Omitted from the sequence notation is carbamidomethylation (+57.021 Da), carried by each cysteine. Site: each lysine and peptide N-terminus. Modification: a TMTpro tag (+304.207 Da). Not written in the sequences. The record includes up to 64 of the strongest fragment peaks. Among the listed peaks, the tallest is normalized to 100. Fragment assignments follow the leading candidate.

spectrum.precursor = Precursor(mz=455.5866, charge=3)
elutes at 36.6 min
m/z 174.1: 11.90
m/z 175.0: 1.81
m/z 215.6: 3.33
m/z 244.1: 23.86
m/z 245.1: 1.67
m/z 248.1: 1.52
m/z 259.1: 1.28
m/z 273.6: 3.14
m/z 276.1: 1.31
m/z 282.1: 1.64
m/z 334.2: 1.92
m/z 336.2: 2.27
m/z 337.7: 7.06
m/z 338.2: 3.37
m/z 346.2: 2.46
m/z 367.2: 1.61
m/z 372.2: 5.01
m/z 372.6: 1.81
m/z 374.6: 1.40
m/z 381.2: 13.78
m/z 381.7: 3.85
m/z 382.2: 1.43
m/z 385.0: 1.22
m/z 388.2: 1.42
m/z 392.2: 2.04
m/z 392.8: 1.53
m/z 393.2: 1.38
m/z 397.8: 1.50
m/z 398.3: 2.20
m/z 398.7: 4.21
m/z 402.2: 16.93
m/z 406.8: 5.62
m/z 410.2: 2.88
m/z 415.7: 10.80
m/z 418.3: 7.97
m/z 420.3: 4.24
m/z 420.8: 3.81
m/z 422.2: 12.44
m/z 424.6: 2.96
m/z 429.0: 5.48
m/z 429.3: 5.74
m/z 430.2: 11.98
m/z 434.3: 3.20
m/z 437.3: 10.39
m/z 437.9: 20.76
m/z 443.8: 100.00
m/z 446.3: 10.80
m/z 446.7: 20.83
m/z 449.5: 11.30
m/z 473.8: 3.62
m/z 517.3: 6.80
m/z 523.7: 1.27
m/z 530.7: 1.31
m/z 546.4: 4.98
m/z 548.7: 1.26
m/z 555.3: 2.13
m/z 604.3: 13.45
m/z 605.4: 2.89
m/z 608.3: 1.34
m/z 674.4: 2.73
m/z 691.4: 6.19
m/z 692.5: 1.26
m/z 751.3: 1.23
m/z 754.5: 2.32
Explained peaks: 215.6 [y4++] | 346.2 [y7++] | 410.2 [y8++] | 415.7 [b5-H2O++] | 418.3 [b1+] | 430.2 [y4+] | 517.3 [y5+] | 546.4 [b2+] | 604.3 [y6+] | 605.4 [y6+ isotope] | 674.4 [b3+] | 691.4 [y7+] | 692.5 [y7+ isotope]
Rank 1: IQQSSSPGTR - 0.99
PTMs: only the fixed ones; Molecular formula: C50[13C]7H98N16[15N]2O20; Share of listed intensity explained: 18%; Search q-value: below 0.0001; Organism: Streptomyces formicae; Measured neutral mass: 1363.738 Da; Residues whose order the peaks leave open: P7-R10

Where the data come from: The material is from Streptomyces formicae. Experimental condition: material: whole-cell biomass; medium: SFM agar; time: 5 days growth. The proteins were cleaved with trypsin. Fragment spectra were generated by CID and measured on Orbitrap Eclipse. MS2 resolution: low (0.5 m/z tolerance).